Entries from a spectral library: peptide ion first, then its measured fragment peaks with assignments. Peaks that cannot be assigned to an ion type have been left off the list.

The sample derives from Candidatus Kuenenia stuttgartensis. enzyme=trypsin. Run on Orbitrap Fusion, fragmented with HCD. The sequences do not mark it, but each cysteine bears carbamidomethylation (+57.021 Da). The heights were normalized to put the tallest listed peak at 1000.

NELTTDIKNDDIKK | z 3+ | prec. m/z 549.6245
129.103 = 793 = y1-H2O;
130.087 = 129 = y1-NH3;
147.114 = 267 = y1;
216.099 = 484 = a2;
226.084 = 249 = b2-H2O;
244.094 = 430 = b2;
257.198 = 46 = y2-H2O;
275.209 = 194 = y2;
300.121 = 57 = int TTD-H2O;
318.131 = 118 = int TTD;
345.106 = 51 = int NDD;
357.179 = 133 = b3;
388.294 = 274 = y3;
430.748 = 111 = y7++;
431.216 = 133 = int LTTD;
473.202 = 48 = int KNDD;
487.290 = 359 = y8++;
503.321 = 105 = y4;
544.804 = 150 = y9++;
586.323 = 80 = y10-H2O++;
595.328 = 415 = y10++;
618.349 = 70 = y5;
636.847 = 104 = y11-H2O++;
645.852 = 1000 = y11++;
693.390 = 96 = y12-H2O++;
702.394 = 715 = y12++;
714.382 = 76 = y6-H2O;
732.393 = 418 = y6;
757.910 = 75 = y13-H2O++;
766.916 = 109 = y13++;
860.489 = 301 = y7;
973.573 = 133 = y8;
1088.600 = 127 = y9;
1189.649 = 103 = y10
Certainty: 99%

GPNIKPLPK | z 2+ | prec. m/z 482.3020
127.087 = 400 = a2;
129.103 = 343 = y1-H2O;
130.087 = 71 = y1-NH3;
147.114 = 207 = y1;
155.082 = 224 = b2;
226.156 = 274 = y2-H2O;
244.167 = 1000 = y2;
251.115 = 45 = b3-H2O;
252.099 = 58 = b3-NH3;
269.126 = 317 = b3;
339.241 = 167 = y3-H2O;
354.215 = 401 = a4;
357.251 = 47 = y3;
365.184 = 44 = b4-NH3;
382.211 = 221 = b4;
405.268 = 50 = y7++;
445.281 = 87 = y8-NH3++;
453.794 = 292 = y8++;
454.305 = 483 = y4;
473.790 = 46 = prec-NH3++;
510.306 = 71 = b5;
582.400 = 424 = y5;
607.359 = 81 = b6;
692.449 = 66 = a7;
695.485 = 285 = y6;
703.416 = 57 = b7-NH3;
720.444 = 591 = b7;
792.502 = 137 = y7-NH3;
809.529 = 406 = y7
Certainty: 99%

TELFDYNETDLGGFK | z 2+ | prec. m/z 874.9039
120.082 = 163 = immonium F;
129.103 = 36 = y1-H2O;
136.076 = 59 = immonium Y;
147.114 = 56 = y1;
203.104 = 315 = a2;
231.099 = 1000 = b2;
233.166 = 172 = int LF-CO;
261.161 = 82 = int LF;
263.104 = 38 = int FD;
294.182 = 43 = y2;
326.173 = 42 = b3-H2O;
344.183 = 309 = b3;
351.204 = 44 = y3;
376.189 = 137 = int LFD;
408.226 = 212 = y4;
521.311 = 201 = y5;
636.339 = 105 = y6;
737.387 = 224 = y7;
866.430 = 137 = y8;
980.473 = 277 = y9;
1143.537 = 292 = y10;
1241.545 = 41 = y11-NH3;
1258.565 = 406 = y11;
1405.634 = 245 = y12;
1406.637 = 288 = y12 13C;
1518.719 = 77 = y13;
1519.721 = 110 = y13 13C
Certainty: 99%

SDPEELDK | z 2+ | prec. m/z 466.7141
129.103 = 170 = y1-H2O;
130.087 = 120 = y1-NH3;
147.114 = 198 = y1;
175.072 = 401 = a2;
199.109 = 195 = int PE-CO;
203.067 = 312 = b2;
227.104 = 269 = int PE;
244.131 = 32 = y2-H2O;
259.094 = 43 = int EE;
262.141 = 186 = y2;
354.168 = 29 = int EEL-H2O;
356.147 = 330 = int PEE;
356.681 = 92 = y6-H2O++;
365.686 = 1000 = y6++;
372.178 = 27 = int EEL;
375.226 = 168 = y3;
469.231 = 168 = int PEEL;
471.174 = 43 = int DPEE;
486.258 = 109 = y4-H2O;
487.206 = 26 = int EELD;
504.269 = 283 = y4;
584.259 = 268 = int PEELD;
615.302 = 100 = y5-H2O;
633.312 = 439 = y5;
712.354 = 44 = y6-H2O;
730.365 = 813 = y6
Certainty: 99%

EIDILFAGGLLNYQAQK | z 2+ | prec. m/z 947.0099
215.140 = 112 = a2;
225.125 = 148 = b2-H2O;
243.135 = 134 = b2;
340.152 = 409 = b3-H2O;
342.204 = 172 = int IDI;
346.210 = 187 = y3;
358.163 = 630 = b3;
443.252 = 195 = a4;
453.236 = 165 = b4-H2O;
471.247 = 458 = b4;
474.269 = 157 = y4;
584.332 = 109 = b5;
637.333 = 191 = y5;
751.376 = 307 = y6;
864.461 = 288 = y7;
977.544 = 122 = y8;
1034.568 = 302 = y9;
1091.589 = 1000 = y10;
1162.626 = 828 = y11;
1309.695 = 810 = y12;
1422.779 = 330 = y13
Certainty: 99%